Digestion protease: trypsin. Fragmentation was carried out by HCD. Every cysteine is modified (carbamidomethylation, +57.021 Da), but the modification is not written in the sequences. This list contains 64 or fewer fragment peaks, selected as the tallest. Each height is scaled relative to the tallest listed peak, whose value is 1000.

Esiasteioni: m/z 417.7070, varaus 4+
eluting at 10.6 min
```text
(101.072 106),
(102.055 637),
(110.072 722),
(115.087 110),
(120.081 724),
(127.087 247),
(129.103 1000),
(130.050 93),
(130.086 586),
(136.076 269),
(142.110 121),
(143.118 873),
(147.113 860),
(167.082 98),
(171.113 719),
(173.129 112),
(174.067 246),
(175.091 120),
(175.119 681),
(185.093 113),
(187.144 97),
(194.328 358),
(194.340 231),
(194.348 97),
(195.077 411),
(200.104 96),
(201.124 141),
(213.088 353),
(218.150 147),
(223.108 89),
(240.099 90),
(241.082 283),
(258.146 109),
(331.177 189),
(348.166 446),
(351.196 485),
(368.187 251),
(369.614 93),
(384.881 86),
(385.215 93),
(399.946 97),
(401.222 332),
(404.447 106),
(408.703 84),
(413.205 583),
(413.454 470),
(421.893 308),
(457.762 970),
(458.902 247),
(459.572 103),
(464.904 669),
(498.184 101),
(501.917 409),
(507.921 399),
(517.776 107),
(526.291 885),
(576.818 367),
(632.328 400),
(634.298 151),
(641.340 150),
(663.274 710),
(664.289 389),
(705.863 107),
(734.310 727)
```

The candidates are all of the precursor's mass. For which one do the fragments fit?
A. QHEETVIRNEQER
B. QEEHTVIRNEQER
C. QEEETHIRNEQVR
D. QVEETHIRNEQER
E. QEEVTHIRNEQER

C (QEEETHIRNEQVR).

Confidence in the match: high
Marked peaks: [(457.762, "y7++"), (526.291, "y8++"), (110.072, "Imm-H"), (175.119, "y1"), (102.055, "Imm-E"), (413.205, "precursor-H2O++++"), (351.196, "y8+++"), (413.454, "precursor-NH3++++"), (632.328, "y10-H2O++"), (576.818, "y9++"), (401.222, "y6++"), (241.082, "b2-NH3"), (641.340, "y10++"), (517.776, "y8-NH3++"), (705.863, "y11++"), (101.072, "a1"), (498.184, "b4-H2O"), (385.215, "y3-NH3"), (240.099, "b2-H2O"), (384.881, "y9+++")]